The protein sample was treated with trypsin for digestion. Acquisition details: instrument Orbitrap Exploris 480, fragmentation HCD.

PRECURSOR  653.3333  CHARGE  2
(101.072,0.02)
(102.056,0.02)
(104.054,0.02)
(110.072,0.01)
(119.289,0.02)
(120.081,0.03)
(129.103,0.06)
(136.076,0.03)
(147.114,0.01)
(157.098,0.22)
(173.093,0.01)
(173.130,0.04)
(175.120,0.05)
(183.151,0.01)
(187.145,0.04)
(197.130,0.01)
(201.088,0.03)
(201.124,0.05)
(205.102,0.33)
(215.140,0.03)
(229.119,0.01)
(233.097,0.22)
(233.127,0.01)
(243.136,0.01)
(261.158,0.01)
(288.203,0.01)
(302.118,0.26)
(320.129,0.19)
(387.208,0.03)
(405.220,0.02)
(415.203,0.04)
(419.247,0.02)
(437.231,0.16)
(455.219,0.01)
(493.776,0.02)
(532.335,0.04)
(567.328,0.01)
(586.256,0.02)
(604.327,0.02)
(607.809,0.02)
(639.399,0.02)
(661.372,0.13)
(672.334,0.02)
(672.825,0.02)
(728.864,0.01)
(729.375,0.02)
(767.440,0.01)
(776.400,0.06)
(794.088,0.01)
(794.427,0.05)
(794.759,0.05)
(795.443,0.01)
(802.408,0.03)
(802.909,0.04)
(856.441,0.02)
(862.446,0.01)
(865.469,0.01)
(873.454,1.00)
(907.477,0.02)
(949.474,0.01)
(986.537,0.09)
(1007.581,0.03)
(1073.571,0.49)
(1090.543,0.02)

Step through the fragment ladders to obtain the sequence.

Neutral mass 1304.652 Da (precursor m/z 653.3333, 2+).

y ions, from the C-terminus, starting at water plus a proton (19.018):
y1 175.120: +156.102 = R
y2 288.203: +113.083 = L/I
y3 419.247: +131.044 = M
y4 532.335: +113.088 = L/I
y5 661.372: +129.037 = E
y6 776.400: +115.028 = D
y7 873.454: +97.054 = P
y8 986.537: +113.083 = L/I
y9 1073.571: +87.034 = S
Spacing between the final y ion and MH+: 232.09 = a gap, perhaps M + T

b-ion series, N-terminus onward, starting at 1.007 (a proton):
b2 233.097: +232.090 = a gap, perhaps M + T
b3 320.129: +87.032 = S

Putting the steps together: {232.090}SLPDELMLR. This is not a full sequence. Leu and Ile weigh the same, so both are written L.

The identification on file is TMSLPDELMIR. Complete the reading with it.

TM weighs 232.088, for the gap of 232.090.
Whole peptide: calculated 1304.647 Da, measured 1304.652.

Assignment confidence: near certain, 99%
What each peak is: 175.120 (y(1) +R), 288.203 (y(2) +I), 419.247 (y(3) +M), 532.335 (y(4) +L), 661.372 (y(5) +E), 776.400 (y(6) +D), 873.454 (y(7) +P), 437.231 (y(7)²⁺), 986.537 (y(8) +L), 493.776 (y(8)²⁺), 1073.571 (y(9) +S), 233.097 (b(2) +TM), 320.129 (b(3) +S), 302.118 (b(3)-H2O), 415.203 (b(4)-H2O), 205.102 (a(2)), 173.130 (int SL-CO), 201.124 (int SL), 215.140 (int EL-CO), 243.136 (int EL), 455.219 (int LPDE), 586.256 (int PDELM), 102.056 (imm(E)), 104.054 (imm(M))